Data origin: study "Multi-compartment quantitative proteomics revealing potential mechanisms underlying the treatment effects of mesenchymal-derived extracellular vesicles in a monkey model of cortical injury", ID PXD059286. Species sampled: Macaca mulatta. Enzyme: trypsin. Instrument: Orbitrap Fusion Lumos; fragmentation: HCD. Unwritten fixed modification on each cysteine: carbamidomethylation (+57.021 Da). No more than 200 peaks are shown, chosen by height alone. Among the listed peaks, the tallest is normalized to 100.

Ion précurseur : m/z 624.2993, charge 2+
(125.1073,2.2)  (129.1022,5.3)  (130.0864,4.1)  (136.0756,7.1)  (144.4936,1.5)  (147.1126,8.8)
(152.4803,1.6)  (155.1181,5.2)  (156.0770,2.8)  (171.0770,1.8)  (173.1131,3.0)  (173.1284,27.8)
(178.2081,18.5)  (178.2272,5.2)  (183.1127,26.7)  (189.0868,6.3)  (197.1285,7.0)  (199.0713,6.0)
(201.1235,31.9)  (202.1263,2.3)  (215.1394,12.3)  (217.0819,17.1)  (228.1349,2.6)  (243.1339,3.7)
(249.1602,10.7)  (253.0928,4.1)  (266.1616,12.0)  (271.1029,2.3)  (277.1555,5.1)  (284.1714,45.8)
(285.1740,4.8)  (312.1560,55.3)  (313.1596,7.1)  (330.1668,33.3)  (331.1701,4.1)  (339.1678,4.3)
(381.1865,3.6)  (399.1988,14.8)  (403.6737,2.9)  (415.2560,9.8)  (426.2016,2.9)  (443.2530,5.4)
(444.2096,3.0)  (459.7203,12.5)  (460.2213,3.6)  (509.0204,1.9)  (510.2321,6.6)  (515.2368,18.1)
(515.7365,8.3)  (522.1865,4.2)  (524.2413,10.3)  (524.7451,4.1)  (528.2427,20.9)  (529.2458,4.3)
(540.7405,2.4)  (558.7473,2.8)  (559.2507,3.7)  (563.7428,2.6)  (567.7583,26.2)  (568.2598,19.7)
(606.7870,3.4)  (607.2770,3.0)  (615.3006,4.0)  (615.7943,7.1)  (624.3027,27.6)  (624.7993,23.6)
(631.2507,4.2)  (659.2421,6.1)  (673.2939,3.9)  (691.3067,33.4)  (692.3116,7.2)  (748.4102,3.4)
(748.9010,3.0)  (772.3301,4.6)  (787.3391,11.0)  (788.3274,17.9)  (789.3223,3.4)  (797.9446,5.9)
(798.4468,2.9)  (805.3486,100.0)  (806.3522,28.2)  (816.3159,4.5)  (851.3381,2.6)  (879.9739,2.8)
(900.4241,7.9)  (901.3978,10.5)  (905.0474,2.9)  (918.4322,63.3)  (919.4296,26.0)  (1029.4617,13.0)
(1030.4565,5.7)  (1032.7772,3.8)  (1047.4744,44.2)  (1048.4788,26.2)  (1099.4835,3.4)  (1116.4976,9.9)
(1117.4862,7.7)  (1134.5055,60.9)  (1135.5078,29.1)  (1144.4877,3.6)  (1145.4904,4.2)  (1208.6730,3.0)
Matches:
#1 LSEINYEDHK (99%)
Modified residues: none
Formula: C54H82N14O20
Precursor error: +0.9 ppm
Backbone bonds with an ion: 9 of 9
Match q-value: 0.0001
Matched peaks: [(129.1022, "y1-18"), (130.0864, "y1-17"), (136.0756, "imm. Y"), (147.1126, "y1"), (173.1284, "a2"), (183.1127, "b2-18"), (189.0868, "int(SE-28)"), (199.0713, "int(SE-18)"), (201.1235, "b2"), (202.1263, "b2 M+1"), (215.1394, "int(EI-28)"), (217.0819, "int(SE)"), (228.1349, "int(IN)"), (243.1339, "int(EI)"), (253.0928, "int(DH)"), (266.1616, "y2-18"), (284.1714, "y2"), (285.1740, "y2 M+1"), (312.1560, "b3-18"), (313.1596, "b3-18 M+1"), (330.1668, "b3"), (331.1701, "b3 M+1"), (381.1865, "y3-18"), (399.1988, "y3"), (415.2560, "a4"), (443.2530, "b4"), (444.2096, "int(SEIN)"), (459.7203, "y7^2+"), (460.2213, "y7^2+ M+1"), (510.2321, "y4-18"), (515.2368, "y8-18^2+"), (515.7365, "y8-18^2+ M+1"), (522.1865, "int(NYED)"), (524.2413, "y8^2+"), (524.7451, "y8^2+ M+1"), (528.2427, "y4"), (529.2458, "y4 M+1"), (558.7473, "y9-18^2+"), (559.2507, "y9-17^2+"), (567.7583, "y9^2+"), (568.2598, "y9^2+ M+1"), (615.3006, "precursor-18^2+"), (624.3027, "precursor^2+"), (624.7993, "precursor^2+ M+1"), (673.2939, "y5-18"), (691.3067, "y5"), (692.3116, "y5 M+1"), (787.3391, "y6-18"), (788.3274, "y6-17"), (805.3486, "y6"), (806.3522, "y6 M+1"), (900.4241, "y7-18"), (901.3978, "y7-17"), (918.4322, "y7"), (919.4296, "y7 M+1"), (1029.4617, "y8-18"), (1030.4565, "y8-18 M+1"), (1047.4744, "y8"), (1048.4788, "y8 M+1"), (1116.4976, "y9-18"), (1117.4862, "y9-17"), (1134.5055, "y9"), (1135.5078, "y9 M+1")]